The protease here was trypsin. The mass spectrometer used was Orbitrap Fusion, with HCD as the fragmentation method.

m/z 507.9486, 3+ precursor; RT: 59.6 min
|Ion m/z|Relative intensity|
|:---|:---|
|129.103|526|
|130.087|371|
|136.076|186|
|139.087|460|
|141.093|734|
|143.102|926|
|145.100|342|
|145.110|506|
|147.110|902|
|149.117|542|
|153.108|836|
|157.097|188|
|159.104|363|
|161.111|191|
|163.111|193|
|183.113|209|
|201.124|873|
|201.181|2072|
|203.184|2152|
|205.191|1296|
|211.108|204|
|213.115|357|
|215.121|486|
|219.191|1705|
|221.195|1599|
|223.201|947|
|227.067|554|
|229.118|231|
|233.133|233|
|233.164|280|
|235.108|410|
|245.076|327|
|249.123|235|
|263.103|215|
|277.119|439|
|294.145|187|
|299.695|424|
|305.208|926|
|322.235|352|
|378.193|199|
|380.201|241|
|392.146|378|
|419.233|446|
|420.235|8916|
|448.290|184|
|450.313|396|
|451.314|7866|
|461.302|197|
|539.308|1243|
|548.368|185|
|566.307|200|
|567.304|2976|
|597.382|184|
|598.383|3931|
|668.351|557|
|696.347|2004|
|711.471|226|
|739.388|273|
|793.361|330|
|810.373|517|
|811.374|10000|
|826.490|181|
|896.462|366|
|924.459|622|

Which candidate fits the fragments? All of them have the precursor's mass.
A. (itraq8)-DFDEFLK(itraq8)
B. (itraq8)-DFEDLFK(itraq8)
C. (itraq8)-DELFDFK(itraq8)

Answer: B, (itraq8)-DFEDLFK(itraq8). Matched b and y ions: 5 for A, 10 for B and 5 for C.

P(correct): 99%
What each peak is:
  201.124 int. DL-CO
  227.067 int. ED-H2O
  229.118 int. DL
  245.076 int. ED
  249.123 int. FE-CO
  277.119 int. FE
  299.695 y2(2+)
  305.208 whole tag
  392.146 int. FED
  420.235 b1
  451.314 y1
  539.308 a2
  567.304 b2
  598.383 y2
  668.351 a3
  696.347 b3
  711.471 y3
  793.361 b4-H2O
  811.374 b4
  826.490 y4
  896.462 a5
  924.459 b5